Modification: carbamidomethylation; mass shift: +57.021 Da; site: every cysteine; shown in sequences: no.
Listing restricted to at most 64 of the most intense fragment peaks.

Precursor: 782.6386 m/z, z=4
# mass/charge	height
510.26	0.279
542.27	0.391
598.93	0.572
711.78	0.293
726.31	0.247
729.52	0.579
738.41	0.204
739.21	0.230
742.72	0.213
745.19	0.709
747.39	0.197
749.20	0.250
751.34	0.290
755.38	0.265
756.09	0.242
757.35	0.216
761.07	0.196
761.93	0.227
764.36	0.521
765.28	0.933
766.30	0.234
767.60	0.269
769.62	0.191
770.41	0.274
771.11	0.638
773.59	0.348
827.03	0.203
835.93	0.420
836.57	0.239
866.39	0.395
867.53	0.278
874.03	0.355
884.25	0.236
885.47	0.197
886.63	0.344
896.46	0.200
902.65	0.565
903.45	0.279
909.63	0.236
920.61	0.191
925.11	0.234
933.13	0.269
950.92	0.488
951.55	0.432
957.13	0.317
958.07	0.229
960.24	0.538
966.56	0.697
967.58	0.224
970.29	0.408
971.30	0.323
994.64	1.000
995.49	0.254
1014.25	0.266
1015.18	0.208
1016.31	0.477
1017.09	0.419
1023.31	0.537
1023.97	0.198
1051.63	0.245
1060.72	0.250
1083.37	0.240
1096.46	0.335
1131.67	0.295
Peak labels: y4 at 510.26, b10++ at 542.27, b11++ at 598.93, b7 at 726.31, b13++ at 729.52, y6 at 751.34, y14++ at 835.93, y7 at 866.39, y7 M+1 at 867.53, b16++ at 886.63, y15++ at 909.63, b17++ at 960.24, y16++ at 966.56, b9 at 970.29, b9 M+1 at 971.30, b18++ at 1016.31, y17++ at 1023.31, b10 at 1083.37, y9 at 1096.46, b20++ at 1131.67
Putative peptide: HMITGDAEDILNFVSQFLTEDQLSYLK
ID confidence: confident, 99%
Molecular formula: C140H215N33O46S; Precursor error: +1.1 ppm; Share of listed intensity explained: 36%; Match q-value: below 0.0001

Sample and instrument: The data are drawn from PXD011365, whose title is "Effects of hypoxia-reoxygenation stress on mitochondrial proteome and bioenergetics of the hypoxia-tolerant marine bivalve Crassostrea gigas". Sample: Magallana gigas. Recorded for this sample: material: gill mitochondria; extract: phosphoprotein-enriched mitochondrial proteins. The peptides result from digestion with trypsin. Expect fragment mass errors of up to 0.5 m/z.